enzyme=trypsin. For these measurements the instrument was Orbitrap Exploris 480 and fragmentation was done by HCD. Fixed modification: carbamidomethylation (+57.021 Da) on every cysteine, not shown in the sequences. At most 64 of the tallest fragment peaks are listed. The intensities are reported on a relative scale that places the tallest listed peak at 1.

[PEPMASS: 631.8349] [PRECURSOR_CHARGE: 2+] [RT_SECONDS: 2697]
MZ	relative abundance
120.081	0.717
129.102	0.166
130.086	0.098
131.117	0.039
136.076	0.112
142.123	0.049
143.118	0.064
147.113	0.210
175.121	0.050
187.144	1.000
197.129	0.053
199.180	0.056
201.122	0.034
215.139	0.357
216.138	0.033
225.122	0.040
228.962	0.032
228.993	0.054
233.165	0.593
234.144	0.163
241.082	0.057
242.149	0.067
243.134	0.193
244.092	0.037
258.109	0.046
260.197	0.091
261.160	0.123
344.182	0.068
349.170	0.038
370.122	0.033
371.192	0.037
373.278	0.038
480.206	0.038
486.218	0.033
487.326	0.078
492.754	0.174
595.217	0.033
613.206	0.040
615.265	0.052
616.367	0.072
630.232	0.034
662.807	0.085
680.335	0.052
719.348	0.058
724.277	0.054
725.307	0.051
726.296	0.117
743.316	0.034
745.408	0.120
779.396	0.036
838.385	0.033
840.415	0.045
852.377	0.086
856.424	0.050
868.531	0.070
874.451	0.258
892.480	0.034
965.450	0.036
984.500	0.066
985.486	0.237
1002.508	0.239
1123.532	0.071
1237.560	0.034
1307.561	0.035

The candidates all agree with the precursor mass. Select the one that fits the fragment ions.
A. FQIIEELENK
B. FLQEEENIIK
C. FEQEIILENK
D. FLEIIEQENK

B
Per candidate, the matched b and y ions number 4 for A, 9 for B, 4 for C and 5 for D.

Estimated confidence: 99%
Fragment annotation:
120.081,Imm-F
129.102,y1-H2O
130.086,y1-NH3
147.113,y1
233.165,a2
242.149,int(LQ)
244.092,int(EN)
258.109,int(QE)
260.197,y2
261.160,b2
371.192,int(LQE)
373.278,y3
486.218,int(EENI)
487.326,y4
492.754,y8-H2O++
616.367,y5
745.408,y6
874.451,y7
984.500,y8-H2O
985.486,y8-NH3
1002.508,y8
Probably co-isolated: TIELISNGTIKEDMDSK, 3+, precursor 631.99. Ions: b2 215.139, y2 234.144, b3 344.182, y3 349.170, y6 724.277, y7 852.377, y10 1123.532